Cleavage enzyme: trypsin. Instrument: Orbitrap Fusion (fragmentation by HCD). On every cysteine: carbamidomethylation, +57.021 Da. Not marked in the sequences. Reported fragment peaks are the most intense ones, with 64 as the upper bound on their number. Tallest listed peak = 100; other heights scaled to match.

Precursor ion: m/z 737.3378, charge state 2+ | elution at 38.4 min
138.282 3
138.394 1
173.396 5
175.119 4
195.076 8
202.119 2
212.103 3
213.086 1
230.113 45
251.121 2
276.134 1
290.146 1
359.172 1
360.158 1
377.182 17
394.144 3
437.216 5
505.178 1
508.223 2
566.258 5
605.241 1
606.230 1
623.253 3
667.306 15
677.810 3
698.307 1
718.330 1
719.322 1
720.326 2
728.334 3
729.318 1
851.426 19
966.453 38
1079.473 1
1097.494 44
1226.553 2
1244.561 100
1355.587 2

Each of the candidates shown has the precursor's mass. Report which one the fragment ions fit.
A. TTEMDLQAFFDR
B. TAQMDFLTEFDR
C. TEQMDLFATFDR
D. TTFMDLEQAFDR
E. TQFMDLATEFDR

E, that is, TQFMDLATEFDR. Matched b and y ion counts: 3 for A, 5 for B, 3 for C, 3 for D and 13 for E.

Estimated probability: 99%
Assigned peaks:
y1: 175.119
a2: 202.119
b2-H2O: 212.103
b2-NH3: 213.086
b2: 230.113
QF internal: 276.134
y2: 290.146
b3-H2O: 359.172
b3-NH3: 360.158
b3: 377.182
FMD internal: 394.144
y3: 437.216
b4: 508.223
y4: 566.258
b5-H2O: 605.241
b5: 623.253
y5: 667.306
y11-H2O++: 677.810
b6-H2O: 718.330
y6-H2O: 720.326
precursor-H2O++: 728.334
y7: 851.426
y8: 966.453
y9: 1097.494
y10-H2O: 1226.553
y10: 1244.561
y11-NH3: 1355.587